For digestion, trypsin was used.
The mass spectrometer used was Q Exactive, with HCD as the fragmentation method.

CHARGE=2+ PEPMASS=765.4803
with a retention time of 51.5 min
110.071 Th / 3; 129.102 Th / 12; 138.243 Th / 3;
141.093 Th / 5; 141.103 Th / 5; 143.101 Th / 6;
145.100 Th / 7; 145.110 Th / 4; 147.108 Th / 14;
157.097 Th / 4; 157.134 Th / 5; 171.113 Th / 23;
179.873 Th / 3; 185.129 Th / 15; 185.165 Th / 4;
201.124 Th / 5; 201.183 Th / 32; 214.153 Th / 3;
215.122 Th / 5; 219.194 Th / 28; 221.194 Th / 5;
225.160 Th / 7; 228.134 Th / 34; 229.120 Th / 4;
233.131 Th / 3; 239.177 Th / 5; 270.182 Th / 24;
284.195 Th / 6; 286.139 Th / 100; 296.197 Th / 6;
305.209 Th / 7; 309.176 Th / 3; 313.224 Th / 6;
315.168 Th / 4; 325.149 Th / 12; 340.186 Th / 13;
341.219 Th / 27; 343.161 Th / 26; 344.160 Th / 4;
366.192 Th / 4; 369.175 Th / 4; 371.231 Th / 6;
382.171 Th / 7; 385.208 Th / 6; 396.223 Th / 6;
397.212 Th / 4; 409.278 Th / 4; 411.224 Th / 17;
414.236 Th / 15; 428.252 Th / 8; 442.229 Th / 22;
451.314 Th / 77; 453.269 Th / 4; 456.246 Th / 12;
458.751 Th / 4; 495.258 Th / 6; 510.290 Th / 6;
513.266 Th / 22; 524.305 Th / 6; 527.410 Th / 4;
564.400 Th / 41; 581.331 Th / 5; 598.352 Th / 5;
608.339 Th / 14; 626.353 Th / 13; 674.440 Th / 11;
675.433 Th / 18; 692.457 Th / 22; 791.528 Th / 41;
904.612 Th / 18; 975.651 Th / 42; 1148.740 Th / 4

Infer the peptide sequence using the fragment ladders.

At charge 2+, a precursor m/z of 765.4803 gives a neutral mass of 1528.946 Da.

For the y series, read from the C-terminus and start from water plus a proton (19.018):
y1 451.314: +432.296 = K(+304.21)
y2 564.400: +113.086 = L/I
y3 692.457: +128.057 = Q
y4 791.528: +99.071 = V
y5 904.612: +113.084 = L/I
y6 975.651: +71.039 = A
From the last y ion to the whole peptide (MH+): 554.30 = a gap of unknown composition

The b series is read from the N-terminus and starts from a proton (1.007):
b2 171.113: +170.106 = a gap consistent with A + V, or G + L/I
b3 286.139: +115.026 = D
b5 456.246: +170.107 = a gap consistent with A + V, or G + L/I
b7 626.353: +170.107 = a gap consistent with A + V, or G + L/I

Given the precursor mass, the b ion at 456.246 and the y ion at 975.651 break bonds that are 99.06 apart: V

Partial sequence: <gap 170.106>D<gap 170.107>VALVQLK[iTRAQ8plex]. I and L are not distinguished.

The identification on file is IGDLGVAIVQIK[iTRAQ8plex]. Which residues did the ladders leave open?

170.106: IG, 170.106 by calculation
170.107: LG, 170.106 by calculation
Calculated mass 1528.950 Da; observed 1528.946 Da.

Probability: 98%
Fragment matches:
y1 451.314
y2 564.400
y3 692.457
y4 791.528
y5 904.612
y6 975.651
b2 171.113
b3 286.139
b5 456.246
b7 626.353
y3-NH3 675.433
b7-H2O 608.339
a5 428.252
a7 598.352
internal GV-CO 129.102
internal GV 157.097
internal AI-CO 157.134
internal AI 185.129
internal DL-CO 201.124
internal VQ 228.134
internal DL 229.120
internal LGV 270.182
internal VAI 284.195
internal IVQ 341.219
internal GDLG 343.161
internal DLGV 385.208